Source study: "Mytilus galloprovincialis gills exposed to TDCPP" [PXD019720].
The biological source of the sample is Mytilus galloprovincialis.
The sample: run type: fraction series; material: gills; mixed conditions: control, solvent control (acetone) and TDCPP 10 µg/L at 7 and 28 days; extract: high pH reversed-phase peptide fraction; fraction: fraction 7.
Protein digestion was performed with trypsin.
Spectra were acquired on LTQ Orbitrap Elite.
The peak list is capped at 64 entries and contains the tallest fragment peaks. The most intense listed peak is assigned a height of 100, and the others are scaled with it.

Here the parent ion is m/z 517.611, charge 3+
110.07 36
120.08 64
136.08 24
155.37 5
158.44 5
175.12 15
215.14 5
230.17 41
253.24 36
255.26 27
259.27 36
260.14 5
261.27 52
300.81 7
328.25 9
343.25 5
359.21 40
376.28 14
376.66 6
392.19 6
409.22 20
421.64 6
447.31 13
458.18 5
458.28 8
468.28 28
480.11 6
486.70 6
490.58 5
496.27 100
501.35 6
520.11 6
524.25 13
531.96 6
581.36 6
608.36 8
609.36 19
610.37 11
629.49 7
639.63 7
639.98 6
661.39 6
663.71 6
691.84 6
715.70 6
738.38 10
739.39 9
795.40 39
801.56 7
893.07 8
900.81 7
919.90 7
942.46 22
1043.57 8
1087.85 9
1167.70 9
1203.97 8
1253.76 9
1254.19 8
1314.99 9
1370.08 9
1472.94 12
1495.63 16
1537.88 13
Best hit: [+229.1629]-EHLFGTLDFSR
Confidence: 0.99
Chemical formula: C68[13C]4H108N17[15N]O20
Share of listed intensity explained: 48%
Bonds covered: 8 of 10
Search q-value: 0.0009
Precursor neutral mass: 1549.811 Da
Order not fixed by the main ion series: T6-L7, F9-S10
Assignments:
110.07 36 immonium H
120.08 64 immonium F
136.08 24 unknown
155.37 5 unknown
158.44 5 unknown
175.12 15 y1
215.14 5 internal TL
230.17 41 cleaved tag
253.24 36 unknown
255.26 27 unknown
259.27 36 unknown
260.14 5 unknown
261.27 52 unknown
300.81 7 unknown
328.25 9 unknown
343.25 5 unknown
359.21 40 b1
376.28 14 unknown
376.66 6 unknown
392.19 6 y3-NH3
409.22 20 y3
421.64 6 unknown
447.31 13 unknown
458.18 5 unknown
458.28 8 unknown
468.28 28 a2
480.11 6 unknown
486.70 6 unknown
490.58 5 unknown
496.27 100 b2
501.35 6 unknown
520.11 6 unknown
524.25 13 y4
531.96 6 unknown
581.36 6 a3
608.36 8 unknown
609.36 19 b3
610.37 11 unknown
629.49 7 unknown
639.63 7 unknown
639.98 6 unknown
661.39 6 unknown
663.71 6 unknown
691.84 6 unknown
715.70 6 unknown
738.38 10 y6
739.39 9 unknown
795.40 39 y7
801.56 7 unknown
893.07 8 unknown
900.81 7 unknown
919.90 7 unknown
942.46 22 y8
1043.57 8 unknown
1087.85 9 unknown
1167.70 9 unknown
1203.97 8 unknown
1253.76 9 unknown
1254.19 8 unknown
1314.99 9 unknown
1370.08 9 unknown
1472.94 12 unknown
1495.63 16 unknown
1537.88 13 unknown